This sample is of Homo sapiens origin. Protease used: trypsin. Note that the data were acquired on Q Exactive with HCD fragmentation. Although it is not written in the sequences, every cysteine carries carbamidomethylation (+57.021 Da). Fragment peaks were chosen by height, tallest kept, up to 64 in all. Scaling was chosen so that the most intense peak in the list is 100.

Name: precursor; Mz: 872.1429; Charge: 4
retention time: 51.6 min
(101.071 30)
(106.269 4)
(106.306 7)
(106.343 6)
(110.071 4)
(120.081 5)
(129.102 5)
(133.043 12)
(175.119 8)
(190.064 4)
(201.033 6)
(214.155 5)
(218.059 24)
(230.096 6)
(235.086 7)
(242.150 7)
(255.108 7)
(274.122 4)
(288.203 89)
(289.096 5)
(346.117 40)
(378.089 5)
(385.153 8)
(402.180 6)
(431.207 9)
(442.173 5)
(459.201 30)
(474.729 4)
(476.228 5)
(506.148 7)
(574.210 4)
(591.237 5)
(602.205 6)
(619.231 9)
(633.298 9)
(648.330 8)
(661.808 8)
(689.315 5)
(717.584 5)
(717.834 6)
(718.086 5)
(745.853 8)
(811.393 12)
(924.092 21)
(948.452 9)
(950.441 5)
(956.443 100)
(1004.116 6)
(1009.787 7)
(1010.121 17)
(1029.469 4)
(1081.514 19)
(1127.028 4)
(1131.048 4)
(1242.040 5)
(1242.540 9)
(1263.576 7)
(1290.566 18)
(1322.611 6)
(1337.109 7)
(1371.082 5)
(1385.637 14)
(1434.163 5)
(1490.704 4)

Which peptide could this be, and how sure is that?
GCQLCPPFGSEGFREICPAGPGYHYSASDLR
Chance of being right: 99%

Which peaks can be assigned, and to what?
y26^3 (956.443); y2 (288.203); b3 (346.117); b4 (459.201); Q immonium (101.071); b2 (218.059); y25^3 (924.092); y27^3 isotope (1010.121); y25^2 (1385.637); C(cam) immonium (133.043); y7 (811.393); y11^2 (633.298); y8 (948.452); b5 (619.231); a4 (431.207); y6 (648.330); y14^2 (745.853); y1 (175.119); y12^2 (661.808); y27^3 (1009.787); y23^2 (1263.576); y24^2 (1337.109); internal QL (242.150); internal CQL (402.180); y12 (1322.611); b5-NH3 (602.205); y26^2 (1434.163); internal CQ (289.096); internal QL-CO (214.155); b4-NH3 (442.173); a5 (591.237); F immonium (120.081); y8^2 (474.729); a2 (190.064); internal LC (274.122); y14 (1490.704); H immonium (110.071); y20^2 (1127.028)